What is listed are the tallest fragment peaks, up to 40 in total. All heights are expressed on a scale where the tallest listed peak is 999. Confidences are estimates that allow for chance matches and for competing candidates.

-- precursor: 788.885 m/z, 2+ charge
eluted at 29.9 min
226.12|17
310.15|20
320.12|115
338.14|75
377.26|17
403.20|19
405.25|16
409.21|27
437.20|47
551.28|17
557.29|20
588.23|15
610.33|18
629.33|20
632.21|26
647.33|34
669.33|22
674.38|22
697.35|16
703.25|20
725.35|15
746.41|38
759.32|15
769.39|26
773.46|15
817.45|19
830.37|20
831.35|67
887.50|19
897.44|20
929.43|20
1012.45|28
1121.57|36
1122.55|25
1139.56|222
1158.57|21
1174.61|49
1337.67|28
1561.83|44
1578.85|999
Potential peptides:
#1 SSYVPLVAN(-17.03)DSAENK (prob. 30%)
#2 SSYVPLVANDSAEN(-17.03)K (prob. 5%)
#3 another sequence or form (prob. 65%)
Positional isomers that this scan does not fully resolve.
Neutral mass: 1575.755 Da
Annotated peaks under the best match: 320.12 is b3-H2O, 338.14 is b3, 831.35 is y8, 437.20 is b4, 746.41 is b7, 647.33 is b6, 1012.45 is b10-NH3, 409.21 is a4, 1122.55 is y11-H2O, 629.33 is b6-H2O, 897.44 is b9-NH3, 817.45 is b8

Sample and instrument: The analysed material came from Flavobacterium johnsoniae. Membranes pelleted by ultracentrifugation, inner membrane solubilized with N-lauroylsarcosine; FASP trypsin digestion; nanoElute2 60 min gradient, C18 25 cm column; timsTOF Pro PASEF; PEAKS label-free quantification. Digestion enzyme: trypsin. MS instrument: timsTOF Pro.